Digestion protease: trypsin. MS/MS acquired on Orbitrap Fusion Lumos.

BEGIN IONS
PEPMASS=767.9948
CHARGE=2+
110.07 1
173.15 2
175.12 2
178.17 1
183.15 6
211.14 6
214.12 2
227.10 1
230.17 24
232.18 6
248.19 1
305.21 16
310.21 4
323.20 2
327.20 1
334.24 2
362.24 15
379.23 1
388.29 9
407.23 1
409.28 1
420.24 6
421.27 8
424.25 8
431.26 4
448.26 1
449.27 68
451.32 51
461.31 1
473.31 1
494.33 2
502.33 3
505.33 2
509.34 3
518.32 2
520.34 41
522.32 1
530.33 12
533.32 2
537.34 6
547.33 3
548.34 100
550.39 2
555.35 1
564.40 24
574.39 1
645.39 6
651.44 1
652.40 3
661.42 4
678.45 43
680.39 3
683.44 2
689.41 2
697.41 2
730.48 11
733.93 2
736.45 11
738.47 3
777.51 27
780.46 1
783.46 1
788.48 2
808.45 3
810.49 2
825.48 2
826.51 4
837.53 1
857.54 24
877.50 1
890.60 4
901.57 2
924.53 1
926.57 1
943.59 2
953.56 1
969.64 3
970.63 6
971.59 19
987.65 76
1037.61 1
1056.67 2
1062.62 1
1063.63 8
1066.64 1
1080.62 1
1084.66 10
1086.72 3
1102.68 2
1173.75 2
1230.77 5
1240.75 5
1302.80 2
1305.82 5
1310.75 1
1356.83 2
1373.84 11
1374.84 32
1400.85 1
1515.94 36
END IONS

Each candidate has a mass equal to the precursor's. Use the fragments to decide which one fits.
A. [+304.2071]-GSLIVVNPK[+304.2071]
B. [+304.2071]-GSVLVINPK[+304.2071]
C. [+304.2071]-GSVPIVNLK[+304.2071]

Option C. b and y ion matches: 6 for A, 10 for B and 16 for C.

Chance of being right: 99%
Ions assigned:
183.15 → internal PI-CO
211.14 → internal PI
214.12 → internal VN
305.21 → tag ion
310.21 → internal VPI
327.20 → internal IVN
334.24 → a1
362.24 → b1
421.27 → a2
424.25 → internal PIVN
431.26 → b2-H2O
449.27 → b2
451.32 → y1
494.33 → y6++
520.34 → a3
530.33 → b3-H2O
537.34 → internal PIVNL
548.34 → b3
564.40 → y2
645.39 → b4
661.42 → y3-NH3
678.45 → y3
777.51 → y4
857.54 → b6
890.60 → y5
943.59 → a7
970.63 → y6-NH3
971.59 → b7
987.65 → y6
1056.67 → a8
1084.66 → b8
1086.72 → y7
1173.75 → y8